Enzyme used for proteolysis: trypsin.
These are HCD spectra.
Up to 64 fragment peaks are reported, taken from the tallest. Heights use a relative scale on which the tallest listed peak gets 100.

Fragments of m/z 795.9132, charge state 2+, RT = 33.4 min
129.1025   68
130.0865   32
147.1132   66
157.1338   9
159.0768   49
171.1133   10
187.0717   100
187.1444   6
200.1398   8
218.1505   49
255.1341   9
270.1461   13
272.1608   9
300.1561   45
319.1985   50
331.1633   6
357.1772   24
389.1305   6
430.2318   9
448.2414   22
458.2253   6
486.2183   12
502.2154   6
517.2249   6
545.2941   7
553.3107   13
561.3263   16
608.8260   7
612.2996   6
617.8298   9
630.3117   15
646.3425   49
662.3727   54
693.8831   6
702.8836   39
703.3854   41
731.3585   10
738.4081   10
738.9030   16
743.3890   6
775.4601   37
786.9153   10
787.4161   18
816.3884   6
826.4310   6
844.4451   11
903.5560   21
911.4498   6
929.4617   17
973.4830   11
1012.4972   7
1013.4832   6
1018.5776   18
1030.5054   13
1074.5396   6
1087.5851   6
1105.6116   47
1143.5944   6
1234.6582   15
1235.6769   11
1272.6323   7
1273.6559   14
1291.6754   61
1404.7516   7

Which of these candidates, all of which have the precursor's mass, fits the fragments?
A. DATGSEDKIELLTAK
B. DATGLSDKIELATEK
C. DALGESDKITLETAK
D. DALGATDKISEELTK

C
The b and y ion matches total 8 for A, 10 for B, 26 for C and 11 for D.

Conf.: confident
Assignments: 147.1132 (y_1) | 218.1505 (y_2) | 319.1985 (y_3) | 448.2414 (y_4) | 561.3263 (y_5) | 662.3727 (y_6) | 775.4601 (y_7) | 903.5560 (y_8) | 1018.5776 (y_9) | 1105.6116 (y_10) | 553.3107 (y_10 2+) | 1234.6582 (y_11) | 617.8298 (y_11 2+) | 1291.6754 (y_12) | 646.3425 (y_12 2+) | 1404.7516 (y_13) | 702.8836 (y_13 2+) | 738.4081 (y_14 2+) | 187.0717 (b_2) | 300.1561 (b_3) | 357.1772 (b_4) | 486.2183 (b_5) | 929.4617 (b_9) | 1030.5054 (b_10) | 1143.5944 (b_11) | 1272.6323 (b_12) | 129.1025 (y_1-H2O) | 130.0865 (y_1-NH3) | 200.1398 (y_2-H2O) | 430.2318 (y_4-H2O) | 608.8260 (y_11-H2O 2+) | 1273.6559 (y_12-H2O) | 693.8831 (y_13-H2O 2+) | 911.4498 (b_9-H2O) | 1012.4972 (b_10-H2O) | 1013.4832 (b_10-NH3) | 159.0768 (a_2) | 272.1608 (a_3) | 458.2253 (a_5) | 786.9153 (precursor-H2O 2+) | 171.1133 (int. LG) | 331.1633 (int. SDK) | 389.1305 (int. GESD) | 703.3854 (y_13 2+ iso1) | 738.9030 (y_14 2+ iso1) | 787.4161 (precursor-H2O 2+ iso1)